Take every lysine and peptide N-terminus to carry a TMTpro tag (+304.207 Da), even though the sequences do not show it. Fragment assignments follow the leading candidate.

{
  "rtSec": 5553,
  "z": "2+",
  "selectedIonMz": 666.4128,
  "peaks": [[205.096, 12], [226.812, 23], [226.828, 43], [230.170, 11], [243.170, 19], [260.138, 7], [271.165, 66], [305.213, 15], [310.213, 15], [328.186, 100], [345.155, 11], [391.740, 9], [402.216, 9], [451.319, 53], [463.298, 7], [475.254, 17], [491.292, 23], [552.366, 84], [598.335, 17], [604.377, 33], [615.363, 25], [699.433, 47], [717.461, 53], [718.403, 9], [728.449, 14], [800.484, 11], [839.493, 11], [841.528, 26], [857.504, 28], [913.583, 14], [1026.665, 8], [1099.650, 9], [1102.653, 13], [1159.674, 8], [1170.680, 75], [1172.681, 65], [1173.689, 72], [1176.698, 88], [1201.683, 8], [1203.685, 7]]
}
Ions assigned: 615.363 [y5], 728.449 [y6], 841.528 [y7], 491.292 [b1], 604.377 [b2], 717.461 [b3], 913.583 [b5], 1026.665 [b6], 402.216 [y3-NH3], 598.335 [y5-NH3], 463.298 [a1], 305.213 [cleaved tag]
Top candidate: WLLPVLMR
Confidence: 99%
Modified residues: only the fixed ones | Elemental formula: C58[13C]7H107N13[15N]2O12S | Theoretical neutral mass: 1330.8120 Da | Mass error: -0.7 ppm | Observed mass: 1330.811 Da | Order not shown by the fragments: P4-V5, M7-R8

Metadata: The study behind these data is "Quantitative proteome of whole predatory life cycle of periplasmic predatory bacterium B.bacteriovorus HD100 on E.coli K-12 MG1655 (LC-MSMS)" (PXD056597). Sampled organism(s): Bdellovibrio bacteriovorus HD100. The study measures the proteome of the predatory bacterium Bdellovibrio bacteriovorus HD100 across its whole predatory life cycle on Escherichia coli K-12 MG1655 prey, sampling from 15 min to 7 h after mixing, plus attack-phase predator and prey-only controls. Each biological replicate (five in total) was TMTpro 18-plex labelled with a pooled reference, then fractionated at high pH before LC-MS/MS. The enzyme used for digestion was trypsin. Source instrument: Orbitrap Fusion Lumos.